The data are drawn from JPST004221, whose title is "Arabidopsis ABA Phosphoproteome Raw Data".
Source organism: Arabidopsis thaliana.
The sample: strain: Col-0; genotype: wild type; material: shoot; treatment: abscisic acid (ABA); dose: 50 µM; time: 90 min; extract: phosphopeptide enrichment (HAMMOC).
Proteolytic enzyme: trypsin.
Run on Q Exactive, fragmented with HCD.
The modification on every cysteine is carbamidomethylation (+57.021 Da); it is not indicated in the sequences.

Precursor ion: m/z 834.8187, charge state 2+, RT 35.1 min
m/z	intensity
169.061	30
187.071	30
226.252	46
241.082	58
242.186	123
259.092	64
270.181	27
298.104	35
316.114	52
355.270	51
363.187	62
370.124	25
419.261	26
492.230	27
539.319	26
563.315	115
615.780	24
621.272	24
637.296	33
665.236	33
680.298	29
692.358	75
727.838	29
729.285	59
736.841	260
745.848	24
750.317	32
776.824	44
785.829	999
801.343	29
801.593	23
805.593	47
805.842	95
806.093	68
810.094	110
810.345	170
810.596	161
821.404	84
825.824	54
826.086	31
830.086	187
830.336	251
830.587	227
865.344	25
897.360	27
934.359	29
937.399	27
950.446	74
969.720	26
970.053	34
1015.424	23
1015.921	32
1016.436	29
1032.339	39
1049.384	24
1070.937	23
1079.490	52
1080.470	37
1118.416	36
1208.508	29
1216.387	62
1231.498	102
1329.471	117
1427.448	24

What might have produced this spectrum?
LKLS[+79.9663]DS[+79.9663]DEEESEK
Estimated confidence: 99%
Next best: -

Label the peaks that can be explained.
b2 242.186
b3 355.270
y3 363.187
y4 492.230
b5-98 539.319
y5 621.272
b5 637.296
y11-98^2 665.236
y12-98^2 729.285
y6 750.317
precursor-98^2 785.829
y7 865.344
y8-98 934.359
y8 1032.339
y9-98 1049.384
y10-98 1216.387
y11-98 1329.471
y11 1427.448

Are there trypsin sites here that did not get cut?
1 (after K2).

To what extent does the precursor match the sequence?
The calculated m/z comes out at 834.8181, for an error of +0.7 ppm.